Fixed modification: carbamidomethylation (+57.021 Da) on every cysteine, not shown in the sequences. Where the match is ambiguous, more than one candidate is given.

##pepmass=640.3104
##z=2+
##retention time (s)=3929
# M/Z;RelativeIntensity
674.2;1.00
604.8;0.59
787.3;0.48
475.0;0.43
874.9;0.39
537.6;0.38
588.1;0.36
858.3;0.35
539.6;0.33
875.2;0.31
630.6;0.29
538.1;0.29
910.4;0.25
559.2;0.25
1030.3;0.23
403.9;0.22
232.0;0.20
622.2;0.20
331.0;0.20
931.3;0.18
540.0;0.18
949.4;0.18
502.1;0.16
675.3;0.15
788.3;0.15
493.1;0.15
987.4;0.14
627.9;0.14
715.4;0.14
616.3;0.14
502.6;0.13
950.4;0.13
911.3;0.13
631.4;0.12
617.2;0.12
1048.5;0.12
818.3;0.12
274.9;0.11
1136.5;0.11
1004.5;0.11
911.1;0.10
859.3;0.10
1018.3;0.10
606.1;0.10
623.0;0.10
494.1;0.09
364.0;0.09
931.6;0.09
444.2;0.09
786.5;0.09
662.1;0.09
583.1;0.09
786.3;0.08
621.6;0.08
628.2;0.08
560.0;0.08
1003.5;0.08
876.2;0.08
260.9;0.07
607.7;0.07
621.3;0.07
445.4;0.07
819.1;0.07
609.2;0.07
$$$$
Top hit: EYEALDDVIGR
Reliability: 98%
Molecular formula: C55H86N14O21
Calculated monoisotopic mass: 1278.6092 Da
Precursor mass error: -2.3 ppm
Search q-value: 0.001
From protein: M3 family oligoendopeptidase (HLI17_04230, A0A7Y2R1A7)
Residues whose order the peaks leave open: E1-Y2, V8-I9, G10-R11
Matched peaks:
232.0 → y2
274.9 → b2-H2O
403.9 → b3-H2O
444.2 → y4
475.0 → b4-H2O
493.1 → b4
559.2 → y5
560.0 → y5 M+1
588.1 → b5-H2O
606.1 → b5
674.2 → y6
675.3 → y6 M+1
787.3 → y7
788.3 → y7 M+1
818.3 → b7-H2O
819.1 → b7-H2O M+1
858.3 → y8
859.3 → y8 M+1
987.4 → y9
1030.3 → b9-H2O
1048.5 → b9

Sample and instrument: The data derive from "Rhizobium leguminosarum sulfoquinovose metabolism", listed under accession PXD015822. Species sampled: Rhizobium cf. leguminosarum. Whole-cell lysates in SDS buffer, acetone precipitation, urea/thiourea resuspension, TCEP reduction, chloroacetamide alkylation, overnight trypsin digestion, C18 StageTip cleanup; label-free DDA on LTQ Orbitrap Elite. Recorded for this sample: material: whole cell lysate; treatment: sulfoquinovose. The digest was prepared with trypsin. Acquired on LTQ Orbitrap Elite with CID. Fragments were measured at unit resolution, so match them within 0.5 m/z.